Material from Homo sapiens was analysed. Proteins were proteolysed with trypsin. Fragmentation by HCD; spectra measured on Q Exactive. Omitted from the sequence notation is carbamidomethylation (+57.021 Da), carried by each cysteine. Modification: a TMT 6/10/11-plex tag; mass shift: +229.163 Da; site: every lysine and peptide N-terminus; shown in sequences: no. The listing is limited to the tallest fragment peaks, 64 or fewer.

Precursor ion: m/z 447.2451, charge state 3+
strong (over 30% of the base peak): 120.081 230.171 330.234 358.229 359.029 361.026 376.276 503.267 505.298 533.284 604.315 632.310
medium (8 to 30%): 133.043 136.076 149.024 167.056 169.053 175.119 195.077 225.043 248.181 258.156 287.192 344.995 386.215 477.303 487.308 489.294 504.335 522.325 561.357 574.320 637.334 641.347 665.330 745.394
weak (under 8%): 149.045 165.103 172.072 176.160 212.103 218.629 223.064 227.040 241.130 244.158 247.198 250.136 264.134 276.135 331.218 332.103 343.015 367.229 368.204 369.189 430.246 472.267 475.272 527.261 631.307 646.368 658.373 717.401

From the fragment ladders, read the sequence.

The neutral mass is 1338.713 Da for the 3+ precursor at m/z 447.2451.

Starting from water plus a proton (19.018), the y series reads from the C-terminus:
y1 376.276: +357.258 = K(+229.16)
y2 504.335: +128.059 = Q
y3 561.357: +57.022 = G
Subtract the last y ion from the whole peptide (MH+): 778.36 = a gap of unknown composition

Starting from a proton (1.007), the b series reads from the N-terminus:
b1 287.192: +286.185 = G with the terminal +229.16
b2 358.229: +71.037 = A
b3 505.298: +147.069 = F
b4 665.330: +160.032 = C(+57.02)

Given the precursor mass, the b ion at 665.330 and the y ion at 561.357 break bonds that are 114.04 apart: N

Result: GAFCNGQK, 1338.712 Da (calculated).

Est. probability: 99%
Assignments: 120.081 (imm. F), 133.043 (imm. C(cam)), 230.171 (tag ion), 244.158 (y2-NH3++), 287.192 (b1+), 330.234 (a2+), 332.103 (int(CNG)), 358.229 (b2+), 376.276 (y1+), 477.303 (a3+), 487.308 (y2-NH3+), 504.335 (y2+), 505.298 (b3+), 561.357 (y3+), 637.334 (a4+), 658.373 (y4-NH3+), 665.330 (b4+)